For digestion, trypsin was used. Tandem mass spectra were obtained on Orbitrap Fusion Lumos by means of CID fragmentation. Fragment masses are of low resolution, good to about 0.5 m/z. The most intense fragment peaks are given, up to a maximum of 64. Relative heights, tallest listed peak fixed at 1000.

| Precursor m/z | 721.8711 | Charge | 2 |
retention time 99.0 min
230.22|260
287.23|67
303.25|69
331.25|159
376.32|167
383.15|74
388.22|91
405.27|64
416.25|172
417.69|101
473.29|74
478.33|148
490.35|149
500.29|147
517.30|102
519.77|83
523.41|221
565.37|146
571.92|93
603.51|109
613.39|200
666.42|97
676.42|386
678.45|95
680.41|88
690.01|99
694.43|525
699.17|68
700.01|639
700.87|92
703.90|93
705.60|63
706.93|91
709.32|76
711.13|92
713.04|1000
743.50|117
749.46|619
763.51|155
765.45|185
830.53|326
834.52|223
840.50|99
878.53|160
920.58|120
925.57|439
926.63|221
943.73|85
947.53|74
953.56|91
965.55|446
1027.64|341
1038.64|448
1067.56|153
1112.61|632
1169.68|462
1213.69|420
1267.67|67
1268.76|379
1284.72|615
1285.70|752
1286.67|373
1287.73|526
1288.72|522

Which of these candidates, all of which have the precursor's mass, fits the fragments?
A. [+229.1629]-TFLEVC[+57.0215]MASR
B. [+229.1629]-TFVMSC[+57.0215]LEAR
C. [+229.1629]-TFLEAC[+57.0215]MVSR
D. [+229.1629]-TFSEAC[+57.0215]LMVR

D ([+229.1629]-TFSEAC[+57.0215]LMVR).

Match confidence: 99%
What each peak is: 303.25 [a1+] | 331.25 [b1+] | 388.22 [y3-NH3+] | 405.27 [y3+] | 478.33 [b2+] | 500.29 [y4-H2O+] | 565.37 [b3+] | 666.42 [a4+] | 676.42 [b4-H2O+] | 678.45 [y5+] | 694.43 [b4+] | 713.04 [parent-H2O++] | 749.46 [y6+] | 765.45 [b5+] | 878.53 [y7+] | 925.57 [b6+] | 926.63 [b6+ 13C] | 947.53 [y8-H2O+] | 965.55 [y8+] | 1038.64 [b7+] | 1112.61 [y9+] | 1169.68 [b8+] | 1268.76 [b9+]